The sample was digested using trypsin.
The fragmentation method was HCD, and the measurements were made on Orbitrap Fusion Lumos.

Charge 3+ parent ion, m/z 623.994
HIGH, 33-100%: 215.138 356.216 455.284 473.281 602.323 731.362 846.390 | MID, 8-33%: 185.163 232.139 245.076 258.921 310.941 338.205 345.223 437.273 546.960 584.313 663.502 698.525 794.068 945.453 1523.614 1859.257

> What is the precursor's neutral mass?
1868.960 Da, i.e. (m/z − 1.00728) × 3.

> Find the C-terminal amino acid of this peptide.
R, arginine.

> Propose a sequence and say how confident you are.
EILVIIDEVDEEGAIGR
Estimated probability: 0.99

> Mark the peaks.
232.139,y2
345.223,y3
473.281,y5
602.323,y6
731.362,y7
846.390,y8
945.453,y9
356.216,b3
455.284,b4
584.313,y6-H2O
338.205,b3-H2O
437.273,b4-H2O
215.138,a2
245.076,int. DE

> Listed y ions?
y2, y3, y5, y6, y7, y8 and y9.

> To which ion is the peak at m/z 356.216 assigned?
Peak m/z 356.216 -> b3: the first 3 residues (EIL), charge 1+.